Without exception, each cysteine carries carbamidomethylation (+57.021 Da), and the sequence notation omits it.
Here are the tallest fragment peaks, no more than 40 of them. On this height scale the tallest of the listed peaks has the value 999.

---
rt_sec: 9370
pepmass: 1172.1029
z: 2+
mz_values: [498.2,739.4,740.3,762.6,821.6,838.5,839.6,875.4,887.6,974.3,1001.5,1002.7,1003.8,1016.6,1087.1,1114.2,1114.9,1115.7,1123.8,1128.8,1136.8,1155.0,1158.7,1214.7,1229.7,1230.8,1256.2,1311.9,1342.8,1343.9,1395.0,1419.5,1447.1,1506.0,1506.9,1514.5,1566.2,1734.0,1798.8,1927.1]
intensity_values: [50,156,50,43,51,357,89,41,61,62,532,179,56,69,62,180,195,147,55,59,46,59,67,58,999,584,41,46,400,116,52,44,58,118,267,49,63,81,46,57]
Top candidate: [Delta:H(2)C(2)]-ELDILEVYLPEQLSEEELR 0.90
Modified residues: an acetaldehyde adduct on the N-terminus; Mass error: +0.8 ppm; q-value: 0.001; Protein's organism: Bacillus subtilis; Precursor neutral mass: 2342.191 Da; Order not fixed by the main ion series: E1-L5, P10-Q12, S14-E16, E17-R19
Matched peaks: b6 (739.4), b6 iso1 (740.3), y6 (762.6), b7-NH3 (821.6), b7 (838.5), b7 iso1 (839.6), y7 (875.4), b8 (1001.5), b8 iso1 (1002.7), b9 (1114.9), y10 (1229.7), y10 iso1 (1230.8), y11 (1342.8), y11 iso1 (1343.9), y12 (1506.0), y14 (1734.0), b16 (1927.1)

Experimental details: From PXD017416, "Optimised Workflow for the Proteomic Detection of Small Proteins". The sample is from Bacillus subtilis subsp. subtilis str. 168. Experimental condition: strain: 168 trp+; material: cells; extract: trypsin digest; method: LTQ Orbitrap Elite, CID. The digesting enzyme was trypsin. Precursors were fragmented using CID. Expect fragment mass errors of up to 0.5 m/z.